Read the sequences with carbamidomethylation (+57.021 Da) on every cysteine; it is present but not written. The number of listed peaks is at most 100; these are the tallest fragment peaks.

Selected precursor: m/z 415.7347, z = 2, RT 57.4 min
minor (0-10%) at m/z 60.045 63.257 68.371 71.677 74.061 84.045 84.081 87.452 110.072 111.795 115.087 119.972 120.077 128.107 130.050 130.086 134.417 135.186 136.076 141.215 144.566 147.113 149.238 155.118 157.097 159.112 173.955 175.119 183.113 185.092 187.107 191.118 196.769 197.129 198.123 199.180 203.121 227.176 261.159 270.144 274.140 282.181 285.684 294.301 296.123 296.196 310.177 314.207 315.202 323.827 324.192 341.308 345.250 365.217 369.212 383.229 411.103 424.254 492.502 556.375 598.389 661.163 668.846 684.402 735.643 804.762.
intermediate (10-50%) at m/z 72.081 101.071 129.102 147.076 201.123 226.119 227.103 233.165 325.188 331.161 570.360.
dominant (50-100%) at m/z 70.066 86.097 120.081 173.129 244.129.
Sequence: TVLSVSPQ
Conf.: high
Share of listed intensity explained: 61%; Cleavages seen: 5 of 7; Protein match: Enoyl reductase (ER) domain-containing protein (LOC127357745, A0A8P4GNS5); Residues: 415-422; Taxon: Dicentrarchus labrax; Measured neutral mass: 829.455 Da; Residues the ladder does not order: T1-V2, S4-V5
Marked peaks:
147.08 y_1
244.13 y_2
331.16 y_3
201.12 b_2
314.21 b_3
130.05 y_1-NH3
226.12 y_2-H2O
227.10 y_2-NH3
183.11 b_2-H2O
296.20 b_3-H2O
383.23 b_4-H2O
74.06 a_1
173.13 a_2
157.10 internal SP-CO
159.11 internal SV-CO
185.09 internal SP
187.11 internal SV
274.14 internal SVS
60.05 imm. S
70.07 imm. P
72.08 imm. V
84.05 imm. Q-NH3
86.10 imm. L/I
101.07 imm. Q

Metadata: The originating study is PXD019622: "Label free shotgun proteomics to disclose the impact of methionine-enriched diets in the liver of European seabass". The sample comes from Dicentrarchus labrax. Sample conditions: material: liver; time: 85 days of feeding. Proteolysis: trypsin. MS instrument: Q Exactive.